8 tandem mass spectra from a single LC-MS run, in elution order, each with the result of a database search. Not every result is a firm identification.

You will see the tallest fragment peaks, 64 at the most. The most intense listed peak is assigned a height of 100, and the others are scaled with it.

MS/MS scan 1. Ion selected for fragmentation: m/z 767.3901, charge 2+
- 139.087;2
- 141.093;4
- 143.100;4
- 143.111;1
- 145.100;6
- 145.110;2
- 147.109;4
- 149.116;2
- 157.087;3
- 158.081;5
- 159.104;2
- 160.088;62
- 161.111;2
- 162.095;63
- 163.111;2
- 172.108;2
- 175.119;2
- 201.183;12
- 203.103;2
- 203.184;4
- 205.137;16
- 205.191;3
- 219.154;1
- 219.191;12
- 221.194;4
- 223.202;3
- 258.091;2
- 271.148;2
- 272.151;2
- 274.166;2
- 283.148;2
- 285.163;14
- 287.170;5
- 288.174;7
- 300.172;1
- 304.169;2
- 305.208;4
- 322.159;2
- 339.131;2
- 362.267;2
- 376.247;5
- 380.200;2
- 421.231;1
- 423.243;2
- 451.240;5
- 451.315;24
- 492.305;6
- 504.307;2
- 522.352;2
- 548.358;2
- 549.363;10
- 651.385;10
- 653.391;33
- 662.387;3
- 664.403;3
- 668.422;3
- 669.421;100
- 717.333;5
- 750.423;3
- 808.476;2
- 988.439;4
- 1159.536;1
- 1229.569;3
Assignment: [iTRAQ8plex]-AQAGANTRPC[Carbamidomethyl]PS (prob. 90%)
Mods: an iTRAQ 8-plex tag on the N-terminus and carbamidomethylation on C10
Protein match: Basement membrane-specific heparan sulfate proteoglycan core protein (HSPG2, P98160)
Location: 4380-4391
Observed mass: 1532.766 Da
Labelled peaks: y2 = 203.10, b1 = 376.25, b2 = 504.31, y6 = 717.33

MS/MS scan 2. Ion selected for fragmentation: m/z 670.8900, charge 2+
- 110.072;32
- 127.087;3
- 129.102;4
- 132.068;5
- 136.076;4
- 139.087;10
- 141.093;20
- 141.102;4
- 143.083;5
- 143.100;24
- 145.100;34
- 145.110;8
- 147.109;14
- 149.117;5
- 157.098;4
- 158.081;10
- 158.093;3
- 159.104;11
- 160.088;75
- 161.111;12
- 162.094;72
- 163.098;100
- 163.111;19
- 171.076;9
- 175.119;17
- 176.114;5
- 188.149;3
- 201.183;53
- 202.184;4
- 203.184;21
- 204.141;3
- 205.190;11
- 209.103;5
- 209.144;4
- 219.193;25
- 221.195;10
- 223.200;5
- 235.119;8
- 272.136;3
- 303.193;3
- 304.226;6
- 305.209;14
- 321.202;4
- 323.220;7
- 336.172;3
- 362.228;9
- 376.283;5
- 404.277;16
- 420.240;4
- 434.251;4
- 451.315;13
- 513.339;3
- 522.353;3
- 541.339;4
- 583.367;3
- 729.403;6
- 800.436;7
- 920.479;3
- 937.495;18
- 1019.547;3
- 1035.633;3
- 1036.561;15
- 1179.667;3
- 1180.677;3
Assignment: [iTRAQ8plex]-VHALNNVNR (prob. 90%)
Mods: an iTRAQ 8-plex tag on the N-terminus
Protein match: Utrophin (UTRN, P46939)
Location: 87-95
Observed mass: 1339.765 Da
Labelled peaks: immonium H = 110.07, y1-NH3 = 158.09, y1 = 175.12, y2-NH3 = 272.14, a1 = 376.28, b1 = 404.28, b2 = 541.34, y6 = 729.40, y7 = 800.44, y8 = 937.50

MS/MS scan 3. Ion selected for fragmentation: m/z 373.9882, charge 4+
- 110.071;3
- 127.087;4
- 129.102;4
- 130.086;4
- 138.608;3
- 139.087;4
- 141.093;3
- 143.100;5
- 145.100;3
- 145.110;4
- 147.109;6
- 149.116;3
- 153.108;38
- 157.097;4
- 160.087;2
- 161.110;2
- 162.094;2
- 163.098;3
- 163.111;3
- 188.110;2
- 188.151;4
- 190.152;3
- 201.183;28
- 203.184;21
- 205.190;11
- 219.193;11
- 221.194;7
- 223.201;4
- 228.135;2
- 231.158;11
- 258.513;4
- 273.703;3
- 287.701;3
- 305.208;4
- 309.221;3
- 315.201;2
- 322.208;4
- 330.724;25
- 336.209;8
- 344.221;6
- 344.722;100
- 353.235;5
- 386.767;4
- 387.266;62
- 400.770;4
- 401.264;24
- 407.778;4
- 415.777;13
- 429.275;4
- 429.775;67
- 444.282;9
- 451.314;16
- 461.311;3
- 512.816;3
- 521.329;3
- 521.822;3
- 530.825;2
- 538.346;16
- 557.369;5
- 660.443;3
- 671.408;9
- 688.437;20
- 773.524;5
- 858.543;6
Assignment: [iTRAQ8plex]-RLNIGPSK[iTRAQ8plex] (prob. 99%)
Mods: an iTRAQ 8-plex tag on the N-terminus and an iTRAQ 8-plex tag on K8
Protein match: Collagen alpha-3(VI) chain (COL6A3, P12111)
Location: 1465-1472
Observed mass: 1491.924 Da
Labelled peaks: int. LN = 228.14, b1++ = 231.16, b2++ = 287.70, b3-NH3++ = 336.21, b3++ = 344.72, b4++ = 401.26, b5++ = 429.78, y1 = 451.31, b1 = 461.31, b7-H2O++ = 512.82, y2 = 538.35, b2-NH3 = 557.37, a3 = 660.44, b3-NH3 = 671.41, b3 = 688.44, b5 = 858.54

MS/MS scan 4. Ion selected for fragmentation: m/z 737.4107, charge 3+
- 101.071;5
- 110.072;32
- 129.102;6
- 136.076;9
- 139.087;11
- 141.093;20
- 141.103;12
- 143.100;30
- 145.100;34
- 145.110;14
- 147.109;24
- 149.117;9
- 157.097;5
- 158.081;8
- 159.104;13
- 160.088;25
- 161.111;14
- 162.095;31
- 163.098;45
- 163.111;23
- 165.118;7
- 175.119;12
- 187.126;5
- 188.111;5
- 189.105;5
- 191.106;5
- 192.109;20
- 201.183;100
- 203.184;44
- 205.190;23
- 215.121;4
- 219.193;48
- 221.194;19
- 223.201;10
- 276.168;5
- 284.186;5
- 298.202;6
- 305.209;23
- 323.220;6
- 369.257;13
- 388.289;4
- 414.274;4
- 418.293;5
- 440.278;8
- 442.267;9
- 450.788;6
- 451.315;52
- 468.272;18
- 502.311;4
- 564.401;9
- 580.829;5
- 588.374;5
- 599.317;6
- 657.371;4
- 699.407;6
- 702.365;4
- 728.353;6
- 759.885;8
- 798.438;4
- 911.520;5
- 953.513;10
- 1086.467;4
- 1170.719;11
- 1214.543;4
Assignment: [iTRAQ8plex]-K[iTRAQ8plex]YMEENDQLK[iTRAQ8plex] (prob. 70%); alternatively [iTRAQ8plex]-YMEENDQLK[iTRAQ8plex]K[iTRAQ8plex] (prob. 20%)
More than one peptide fits the precursor and some of the fragments.
Observed mass: 2209.210 Da
Labelled peaks, taking the likeliest candidate: immonium Q = 101.07, immonium Y = 136.08, whole tag = 305.21, b1++ = 369.26, b2++ = 450.79, y1 = 451.32, y2 = 564.40, b4++ = 580.83, b6++ = 702.37, y9-H2O++ = 728.35, b7++ = 759.89

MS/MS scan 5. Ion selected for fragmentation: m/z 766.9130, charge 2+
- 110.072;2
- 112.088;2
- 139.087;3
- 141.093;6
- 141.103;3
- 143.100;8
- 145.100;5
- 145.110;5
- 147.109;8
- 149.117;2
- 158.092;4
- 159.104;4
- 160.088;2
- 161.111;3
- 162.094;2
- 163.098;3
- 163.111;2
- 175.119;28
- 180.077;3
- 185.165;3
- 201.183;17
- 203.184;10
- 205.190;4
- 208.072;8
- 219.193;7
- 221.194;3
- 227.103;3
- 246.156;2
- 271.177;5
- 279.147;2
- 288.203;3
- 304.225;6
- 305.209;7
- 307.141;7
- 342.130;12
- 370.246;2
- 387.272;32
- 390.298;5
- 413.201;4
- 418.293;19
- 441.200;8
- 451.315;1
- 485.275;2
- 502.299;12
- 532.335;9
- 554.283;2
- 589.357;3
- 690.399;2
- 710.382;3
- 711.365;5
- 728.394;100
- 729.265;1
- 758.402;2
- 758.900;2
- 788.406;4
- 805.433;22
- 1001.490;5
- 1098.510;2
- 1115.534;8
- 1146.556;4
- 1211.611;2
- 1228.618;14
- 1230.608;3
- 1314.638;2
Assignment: [iTRAQ8plex]-LNGTDPEDVIR (prob. 99%)
Mods: an iTRAQ 8-plex tag on the N-terminus
Observed mass: 1531.811 Da
Labelled peaks: immonium R-NH3 = 112.09, y1-NH3 = 158.09, y1 = 175.12, int. PE = 227.10, y2-NH3 = 271.18, y2 = 288.20, int. DPE = 342.13, y3-NH3 = 370.25, y3 = 387.27, a1 = 390.30, b1 = 418.29, int. PEDV = 441.20, y4-NH3 = 485.28, y4 = 502.30, b2 = 532.34, int. PEDVI = 554.28, b3 = 589.36, y6-H2O = 710.38, y6-NH3 = 711.37, y6 = 728.39, precursor-NH3++ = 758.40, precursor-NH3++ isotope = 758.90, b5-NH3 = 788.41, b5 = 805.43, y9 = 1001.49, y10-NH3 = 1098.51, y10 = 1115.53, b8 = 1146.56

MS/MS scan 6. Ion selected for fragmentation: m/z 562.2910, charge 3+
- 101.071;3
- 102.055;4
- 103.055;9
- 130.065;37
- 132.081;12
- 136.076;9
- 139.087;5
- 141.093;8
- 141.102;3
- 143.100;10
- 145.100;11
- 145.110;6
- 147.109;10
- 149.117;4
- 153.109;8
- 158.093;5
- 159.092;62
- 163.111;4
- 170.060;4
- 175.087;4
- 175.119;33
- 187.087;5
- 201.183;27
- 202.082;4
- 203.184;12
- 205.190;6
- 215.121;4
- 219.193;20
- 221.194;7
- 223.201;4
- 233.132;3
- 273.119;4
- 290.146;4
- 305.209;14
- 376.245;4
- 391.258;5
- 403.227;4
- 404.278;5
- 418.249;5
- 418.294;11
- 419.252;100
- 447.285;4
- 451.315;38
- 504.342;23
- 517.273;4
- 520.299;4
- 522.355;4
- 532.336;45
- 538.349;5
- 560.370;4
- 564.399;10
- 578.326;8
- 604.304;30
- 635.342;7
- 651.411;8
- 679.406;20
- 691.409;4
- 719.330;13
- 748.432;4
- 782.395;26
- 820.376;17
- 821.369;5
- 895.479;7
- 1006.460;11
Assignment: [iTRAQ8plex]-NIFWTDSNLDR (prob. 99%)
Mods: an iTRAQ 8-plex tag on the N-terminus
Protein match: Nidogen-1 (NID1, P14543)
Location: 1034-1044
Observed mass: 1683.851 Da
Labelled peaks: y1-NH3 = 158.09, immonium W = 159.09, y1 = 175.12, int. SN = 202.08, y2-NH3 = 273.12, y2 = 290.15, whole tag = 305.21, a1 = 391.26, y3 = 403.23, b1 = 419.25, a2 = 504.34, y4 = 517.27, b2 = 532.34, y5 = 604.30, a3 = 651.41, b3 = 679.41, y6 = 719.33, y7 = 820.38, y8 = 1006.46

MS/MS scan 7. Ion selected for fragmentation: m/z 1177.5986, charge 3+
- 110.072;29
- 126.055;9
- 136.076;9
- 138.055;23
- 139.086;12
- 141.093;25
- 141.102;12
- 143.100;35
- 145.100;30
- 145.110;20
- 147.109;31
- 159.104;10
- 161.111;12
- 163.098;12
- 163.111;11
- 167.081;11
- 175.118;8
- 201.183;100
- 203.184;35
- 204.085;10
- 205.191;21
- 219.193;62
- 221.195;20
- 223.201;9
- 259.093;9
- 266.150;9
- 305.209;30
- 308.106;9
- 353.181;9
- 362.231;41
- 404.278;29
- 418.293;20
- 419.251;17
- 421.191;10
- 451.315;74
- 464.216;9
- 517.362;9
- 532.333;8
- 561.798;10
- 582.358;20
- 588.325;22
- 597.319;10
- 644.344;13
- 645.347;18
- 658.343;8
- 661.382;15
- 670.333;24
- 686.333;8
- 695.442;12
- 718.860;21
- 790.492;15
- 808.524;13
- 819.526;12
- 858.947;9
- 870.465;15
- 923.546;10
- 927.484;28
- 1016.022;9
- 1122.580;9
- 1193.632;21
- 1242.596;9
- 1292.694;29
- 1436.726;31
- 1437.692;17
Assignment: [iTRAQ8plex]-GPEGPQGPPGHQGPPGPDEC[Carbamidomethyl]EILDIIMK[iTRAQ8plex] (prob. 90%)
Mods: an iTRAQ 8-plex tag on the N-terminus, carbamidomethylation on C20 and an iTRAQ 8-plex tag on K28
Protein match: Collagen alpha-1(VI) chain (COL6A1, P12109)
Location: 575-602
Observed mass: 3529.774 Da
Labelled peaks: immonium H = 110.07, whole tag = 305.21, b1 = 362.23, y1 = 451.32, int. PPGPD = 464.22, y2 = 582.36, b3 = 588.33, b4 = 645.35, b11++ = 658.34, y3 = 695.44, y4 = 808.52, b6 = 870.47, y5 = 923.55, b7 = 927.48, y15++ = 1016.02

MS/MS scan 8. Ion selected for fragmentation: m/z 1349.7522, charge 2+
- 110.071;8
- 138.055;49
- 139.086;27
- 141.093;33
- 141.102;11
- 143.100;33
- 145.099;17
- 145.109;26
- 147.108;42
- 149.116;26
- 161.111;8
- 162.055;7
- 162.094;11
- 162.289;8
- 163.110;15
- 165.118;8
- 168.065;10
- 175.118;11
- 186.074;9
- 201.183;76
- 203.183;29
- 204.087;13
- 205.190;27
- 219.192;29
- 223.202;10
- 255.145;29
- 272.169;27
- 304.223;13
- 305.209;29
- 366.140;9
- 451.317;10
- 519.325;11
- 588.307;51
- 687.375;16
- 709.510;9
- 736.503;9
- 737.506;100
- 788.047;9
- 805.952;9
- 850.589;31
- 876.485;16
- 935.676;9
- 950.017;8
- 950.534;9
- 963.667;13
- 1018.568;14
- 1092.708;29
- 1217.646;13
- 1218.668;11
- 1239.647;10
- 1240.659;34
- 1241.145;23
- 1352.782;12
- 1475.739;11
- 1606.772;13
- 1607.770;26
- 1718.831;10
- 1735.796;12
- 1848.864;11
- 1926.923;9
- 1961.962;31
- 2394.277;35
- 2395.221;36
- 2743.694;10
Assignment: [iTRAQ8plex]-K[iTRAQ8plex]LLEMEEQAAFLVGSATPR (prob. 99%)
Mods: an iTRAQ 8-plex tag on the N-terminus and an iTRAQ 8-plex tag on K1
Protein match: Amine oxidase [copper-containing] 3 (AOC3, Q16853)
Location: 567-585
Observed mass: 2697.490 Da
Labelled peaks: y1 = 175.12, y2-NH3 = 255.15, y2 = 272.17, whole tag = 305.21, y6 = 588.31, y7 = 687.38, a1 = 709.51, b1 = 737.51, b2 = 850.59, b10++ = 876.49, a3 = 935.68, b11++ = 950.02, b3 = 963.67, y10 = 1018.57, b4 = 1092.71, y12 = 1217.65, b6 = 1352.78, y14 = 1475.74, y15 = 1606.77, y16-NH3 = 1718.83, y16 = 1735.80, y17 = 1848.86, y18 = 1961.96

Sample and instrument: The analysed material came from Homo sapiens. The study looks for proteins that differ in uterosacral ligament connective tissue between women with pelvic organ prolapse and control women. Tissue from four prolapse patients and four controls was labelled with iTRAQ, and the labelled samples were pooled and analysed together; candidates were checked by western blot. The sample: material: uterosacral ligament connective tissue. Digested with trypsin. MS/MS acquired on Q Exactive.